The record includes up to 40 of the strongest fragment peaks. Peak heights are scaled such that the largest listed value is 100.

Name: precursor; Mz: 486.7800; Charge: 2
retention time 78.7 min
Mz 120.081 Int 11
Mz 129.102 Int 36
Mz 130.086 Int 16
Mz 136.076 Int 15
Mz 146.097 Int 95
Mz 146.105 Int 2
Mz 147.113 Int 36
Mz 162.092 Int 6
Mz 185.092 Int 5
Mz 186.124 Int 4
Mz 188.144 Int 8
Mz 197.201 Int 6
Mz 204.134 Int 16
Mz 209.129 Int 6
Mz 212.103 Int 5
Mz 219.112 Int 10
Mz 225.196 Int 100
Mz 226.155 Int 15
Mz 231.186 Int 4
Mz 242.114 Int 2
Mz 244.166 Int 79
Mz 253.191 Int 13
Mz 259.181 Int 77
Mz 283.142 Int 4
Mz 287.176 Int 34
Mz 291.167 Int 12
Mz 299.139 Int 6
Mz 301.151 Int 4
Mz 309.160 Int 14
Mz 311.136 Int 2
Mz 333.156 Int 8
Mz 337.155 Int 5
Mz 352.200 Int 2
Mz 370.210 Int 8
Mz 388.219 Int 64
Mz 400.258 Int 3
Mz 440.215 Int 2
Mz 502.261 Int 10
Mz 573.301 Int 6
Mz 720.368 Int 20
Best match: [Delta:H(2)C(2)]-LIFANPSGK (highly likely, 90%)
Precursor mass error: +1.5 ppm
Explained intensity: 50%
Backbone bonds with an ion: 7 of 8
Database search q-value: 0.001
Species: Treponema denticola
Annotated peaks:
Mz 120.081 Int 11 "F immonium"
Mz 129.102 Int 36 "y1-18"
Mz 130.086 Int 16 "y1-17"
Mz 136.076 Int 15 "unknown"
Mz 146.097 Int 95 "unknown"
Mz 146.105 Int 2 "unknown"
Mz 147.113 Int 36 "y1"
Mz 162.092 Int 6 "unknown"
Mz 185.092 Int 5 "internal PS"
Mz 186.124 Int 4 "y2-18"
Mz 188.144 Int 8 "unknown"
Mz 197.201 Int 6 "unknown"
Mz 204.134 Int 16 "y2"
Mz 209.129 Int 6 "unknown"
Mz 212.103 Int 5 "internal NP"
Mz 219.112 Int 10 "internal FA"
Mz 225.196 Int 100 "a2"
Mz 226.155 Int 15 "unknown"
Mz 231.186 Int 4 "unknown"
Mz 242.114 Int 2 "internal PSG"
Mz 244.166 Int 79 "unknown"
Mz 253.191 Int 13 "b2"
Mz 259.181 Int 77 "unknown"
Mz 283.142 Int 4 "internal ANP"
Mz 287.176 Int 34 "unknown"
Mz 291.167 Int 12 "y3"
Mz 299.139 Int 6 "unknown"
Mz 301.151 Int 4 "unknown"
Mz 309.160 Int 14 "unknown"
Mz 311.136 Int 2 "unknown"
Mz 333.156 Int 8 "internal FAN"
Mz 337.155 Int 5 "unknown"
Mz 352.200 Int 2 "unknown"
Mz 370.210 Int 8 "y4-18"
Mz 388.219 Int 64 "y4"
Mz 400.258 Int 3 "b3"
Mz 440.215 Int 2 "unknown"
Mz 502.261 Int 10 "y5"
Mz 573.301 Int 6 "y6"
Mz 720.368 Int 20 "y7"

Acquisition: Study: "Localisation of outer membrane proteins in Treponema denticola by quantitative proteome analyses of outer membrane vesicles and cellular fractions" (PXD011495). The sample derives from Treponema denticola ATCC 35405. Sample details: strain: ATCC 35405. enzyme=trypsin. Acquisition details: instrument Q Exactive, fragmentation HCD.